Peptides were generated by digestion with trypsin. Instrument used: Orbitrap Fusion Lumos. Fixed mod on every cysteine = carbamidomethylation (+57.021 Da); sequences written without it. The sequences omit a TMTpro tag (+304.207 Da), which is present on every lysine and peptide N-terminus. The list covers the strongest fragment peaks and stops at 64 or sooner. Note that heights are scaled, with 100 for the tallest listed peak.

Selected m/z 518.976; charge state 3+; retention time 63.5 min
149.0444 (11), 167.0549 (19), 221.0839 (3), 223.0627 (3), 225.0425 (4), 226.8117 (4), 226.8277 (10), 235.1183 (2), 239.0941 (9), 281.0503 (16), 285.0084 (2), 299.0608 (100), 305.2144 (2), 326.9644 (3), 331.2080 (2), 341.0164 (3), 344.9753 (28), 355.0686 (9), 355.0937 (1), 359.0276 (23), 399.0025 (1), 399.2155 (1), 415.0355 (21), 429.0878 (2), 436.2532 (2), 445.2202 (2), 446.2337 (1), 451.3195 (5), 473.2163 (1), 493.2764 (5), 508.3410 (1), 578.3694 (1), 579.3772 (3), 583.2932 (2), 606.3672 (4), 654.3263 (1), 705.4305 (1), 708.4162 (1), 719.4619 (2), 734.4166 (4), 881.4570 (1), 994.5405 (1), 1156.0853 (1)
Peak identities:
451.3195 → y1+ +K
579.3772 → y2+ +Q
708.4162 → y3+ +E
436.2532 → b1+ +M
493.2764 → b2+ +G
734.4166 → b4+ +IQ
578.3694 → a3+
305.2144 → intact tag
Best hit: MGIQLEQK
ID confidence: 90%
Other possibilities: -
Modified residues: only the fixed ones | Molecular formula: C56[13C]14H121N13[15N]4O19S | Calculated monoisotopic mass: 1553.9096 Da | Explained intensity: 7% | Backbone bonds with an ion: 6 of 7
Further peaks fit a co-eluting peptide: TSLIPHQLNIAHDVGR/4 at m/z 519.55, with y3+ 331.2080, y4+ 446.2337, y5+ 583.2932, y6+ 654.3263, b4+ 719.4619, y8+ 881.4570, y9+ 994.5405